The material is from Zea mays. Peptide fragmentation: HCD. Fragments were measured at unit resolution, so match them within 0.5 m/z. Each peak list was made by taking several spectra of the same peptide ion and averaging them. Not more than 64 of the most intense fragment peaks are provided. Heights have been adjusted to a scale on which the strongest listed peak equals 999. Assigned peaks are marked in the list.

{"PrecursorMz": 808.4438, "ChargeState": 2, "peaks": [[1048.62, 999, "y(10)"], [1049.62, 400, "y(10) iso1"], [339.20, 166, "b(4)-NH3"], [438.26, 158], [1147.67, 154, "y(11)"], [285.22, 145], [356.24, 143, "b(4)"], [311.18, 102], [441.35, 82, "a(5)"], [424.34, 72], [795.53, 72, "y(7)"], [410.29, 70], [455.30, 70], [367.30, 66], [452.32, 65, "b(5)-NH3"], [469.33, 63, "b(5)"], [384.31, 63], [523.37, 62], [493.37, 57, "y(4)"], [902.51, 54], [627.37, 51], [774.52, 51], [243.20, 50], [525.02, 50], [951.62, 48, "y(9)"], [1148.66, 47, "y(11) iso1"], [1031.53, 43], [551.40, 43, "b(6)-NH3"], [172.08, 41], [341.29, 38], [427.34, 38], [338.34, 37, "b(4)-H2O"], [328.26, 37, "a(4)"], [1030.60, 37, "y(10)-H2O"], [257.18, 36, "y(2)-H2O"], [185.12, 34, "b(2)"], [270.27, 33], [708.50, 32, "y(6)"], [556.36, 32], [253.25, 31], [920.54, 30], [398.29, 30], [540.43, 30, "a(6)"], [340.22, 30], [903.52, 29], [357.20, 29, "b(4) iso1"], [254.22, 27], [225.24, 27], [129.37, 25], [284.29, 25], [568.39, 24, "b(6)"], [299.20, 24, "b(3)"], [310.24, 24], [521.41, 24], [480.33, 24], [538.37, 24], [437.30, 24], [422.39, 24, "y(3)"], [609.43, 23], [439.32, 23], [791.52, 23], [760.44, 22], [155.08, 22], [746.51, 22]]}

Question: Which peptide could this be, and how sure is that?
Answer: IANGLVPGVSSQAFQK
Probability: 99%

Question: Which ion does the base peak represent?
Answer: Ion y(10) is the peak at m/z 1048.62: the last 10 residues (PGVSSQAFQK), charge 1+.

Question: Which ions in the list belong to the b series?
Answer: b2, b3, b4, b5 and b6.